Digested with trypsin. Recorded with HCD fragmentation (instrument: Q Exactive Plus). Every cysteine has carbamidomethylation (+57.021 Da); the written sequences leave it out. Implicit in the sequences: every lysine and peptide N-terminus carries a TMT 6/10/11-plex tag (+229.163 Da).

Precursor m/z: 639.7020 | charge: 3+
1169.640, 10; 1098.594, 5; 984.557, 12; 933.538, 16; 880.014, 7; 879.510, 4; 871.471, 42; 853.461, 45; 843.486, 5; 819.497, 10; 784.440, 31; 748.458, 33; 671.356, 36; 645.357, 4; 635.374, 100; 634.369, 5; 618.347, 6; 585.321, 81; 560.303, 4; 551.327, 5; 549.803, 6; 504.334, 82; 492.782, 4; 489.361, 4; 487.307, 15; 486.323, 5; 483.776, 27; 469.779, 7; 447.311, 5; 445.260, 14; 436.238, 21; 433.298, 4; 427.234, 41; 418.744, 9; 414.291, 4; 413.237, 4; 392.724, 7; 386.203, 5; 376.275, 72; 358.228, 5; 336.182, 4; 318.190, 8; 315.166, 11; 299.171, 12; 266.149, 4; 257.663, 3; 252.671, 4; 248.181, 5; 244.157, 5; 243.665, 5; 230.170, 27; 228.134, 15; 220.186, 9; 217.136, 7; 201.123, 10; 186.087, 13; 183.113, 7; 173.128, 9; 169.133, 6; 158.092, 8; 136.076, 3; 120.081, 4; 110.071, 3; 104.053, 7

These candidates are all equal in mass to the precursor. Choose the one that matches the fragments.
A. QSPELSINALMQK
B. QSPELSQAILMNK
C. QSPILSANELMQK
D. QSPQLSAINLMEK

The answer is A. Matched b and y ions per candidate: 16 for A, 6 for B, 9 for C and 3 for D.

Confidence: 0.99
Marked peaks: y1 at 376.275; y2 at 504.334; y2^2+ at 252.671; y3 at 635.374; y3^2+ at 318.190; y4 at 748.458; y5 at 819.497; y6 at 933.538; b1 at 358.228; b2 at 445.260; b4 at 671.356; b5 at 784.440; b6 at 871.471; b7 at 984.557; b8 at 1098.594; b9 at 1169.640; y2-H2O at 486.323; y2-NH3 at 487.307; y2-NH3^2+ at 244.157; y3-NH3 at 618.347; b6-H2O at 853.461; int. NA-CO at 158.092; int. LS-CO at 173.128; int. LS-H2O at 183.113; int. NA at 186.087; int. LS at 201.123; int. IN at 228.134; int. INA at 299.171; int. SIN at 315.166; int. SINA at 386.203; M immonium at 104.053; whole tag at 230.170